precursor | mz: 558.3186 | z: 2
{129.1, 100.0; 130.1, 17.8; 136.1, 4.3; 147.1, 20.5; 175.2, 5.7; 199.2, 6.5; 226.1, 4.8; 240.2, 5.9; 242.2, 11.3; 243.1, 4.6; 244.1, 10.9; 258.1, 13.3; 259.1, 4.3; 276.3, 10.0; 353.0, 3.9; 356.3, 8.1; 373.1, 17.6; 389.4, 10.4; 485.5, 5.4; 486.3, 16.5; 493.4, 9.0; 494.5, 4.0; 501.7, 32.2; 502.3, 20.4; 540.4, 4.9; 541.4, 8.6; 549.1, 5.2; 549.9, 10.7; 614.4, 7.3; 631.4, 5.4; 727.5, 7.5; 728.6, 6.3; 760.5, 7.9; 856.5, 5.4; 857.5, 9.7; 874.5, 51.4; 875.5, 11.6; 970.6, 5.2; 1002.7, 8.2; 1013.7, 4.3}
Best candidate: IKNEEIIEK (99%)
Elemental formula: C49H86N12O17; Monoisotopic mass: 1114.6234 Da; Precursor error: -0.7 ppm; Matched intensity: 66%; Bond coverage: 8 of 8; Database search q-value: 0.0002; From protein: 4-hydroxy-3-methylbut-2-en-1-yl diphosphate synthase (flavodoxin) (ispG, P57374); Location: 341-349; Observed mass: 1114.623 Da; Residues whose order the peaks leave open: none
Ions assigned:
{129.1, 100.0 (y1-H2O); 130.1, 17.8 (unassigned); 136.1, 4.3 (unassigned); 147.1, 20.5 (y1); 175.2, 5.7 (unassigned); 199.2, 6.5 (unassigned); 226.1, 4.8 (unassigned); 240.2, 5.9 (unassigned); 242.2, 11.3 (b2); 243.1, 4.6 (unassigned); 244.1, 10.9 (unassigned); 258.1, 13.3 (y2-H2O); 259.1, 4.3 (unassigned); 276.3, 10.0 (y2); 353.0, 3.9 (unassigned); 356.3, 8.1 (b3); 373.1, 17.6 (unassigned); 389.4, 10.4 (y3); 485.5, 5.4 (unassigned); 486.3, 16.5 (unassigned); 493.4, 9.0 (unassigned); 494.5, 4.0 (unassigned); 501.7, 32.2 (y8++); 502.3, 20.4 (y4); 540.4, 4.9 (unassigned); 541.4, 8.6 (unassigned); 549.1, 5.2 (unassigned); 549.9, 10.7 (unassigned); 614.4, 7.3 (unassigned); 631.4, 5.4 (y5); 727.5, 7.5 (b6); 728.6, 6.3 (unassigned); 760.5, 7.9 (y6); 856.5, 5.4 (y7-H2O); 857.5, 9.7 (y7-NH3); 874.5, 51.4 (y7); 875.5, 11.6 (y7 M+1); 970.6, 5.2 (unassigned); 1002.7, 8.2 (y8); 1013.7, 4.3 (unassigned)}

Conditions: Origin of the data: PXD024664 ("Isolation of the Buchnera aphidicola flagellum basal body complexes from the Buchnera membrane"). Species of origin: Buchnera aphidicola str. APS (Acyrthosiphon pisum). Buchnera cells isolated from pea aphids, lysed (lysozyme, EDTA, Triton, DNase), pH 10, 5000g spins, 30,000g pellet in TET buffer; SDS-PAGE bands excised; C18 nanoLC-MS/MS on Orbitrap Fusion, HCD; SEQUEST/Proteome Discoverer. enzyme=trypsin. The instrument in this experiment was Orbitrap Fusion. Fragment masses are of low resolution, good to about 0.5 m/z.